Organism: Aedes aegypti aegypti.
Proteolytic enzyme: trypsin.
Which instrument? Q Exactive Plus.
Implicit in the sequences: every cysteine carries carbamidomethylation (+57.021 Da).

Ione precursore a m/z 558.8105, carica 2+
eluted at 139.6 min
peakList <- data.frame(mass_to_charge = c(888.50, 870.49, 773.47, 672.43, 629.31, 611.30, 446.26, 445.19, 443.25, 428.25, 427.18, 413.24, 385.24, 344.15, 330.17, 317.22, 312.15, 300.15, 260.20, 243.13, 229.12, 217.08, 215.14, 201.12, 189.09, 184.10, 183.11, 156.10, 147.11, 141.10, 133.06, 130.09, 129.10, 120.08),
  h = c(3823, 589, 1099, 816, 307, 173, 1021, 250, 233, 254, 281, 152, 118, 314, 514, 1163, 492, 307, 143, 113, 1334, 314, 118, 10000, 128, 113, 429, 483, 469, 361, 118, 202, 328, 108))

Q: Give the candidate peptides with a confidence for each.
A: DIDTLIEGLK
Match probability: 99%

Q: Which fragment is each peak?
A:
* 129.10 = y1-H2O
* 130.09 = y1-NH3
* 147.11 = y1
* 189.09 = int DT-CO
* 201.12 = a2
* 215.14 = int TL
* 217.08 = int DT
* 229.12 = b2
* 243.13 = int IE
* 260.20 = y2
* 300.15 = int IEG
* 312.15 = int IDT-H2O
* 317.22 = y3
* 330.17 = int IDT
* 344.15 = b3
* 413.24 = int LIEG
* 427.18 = b4-H2O
* 428.25 = y4-H2O
* 443.25 = int IDTL
* 445.19 = b4
* 446.26 = y4
* 672.43 = y6
* 773.47 = y7
* 870.49 = y8-H2O
* 888.50 = y8

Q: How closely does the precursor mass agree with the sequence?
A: Theoretical m/z = 558.8110, thus error = -0.9 ppm.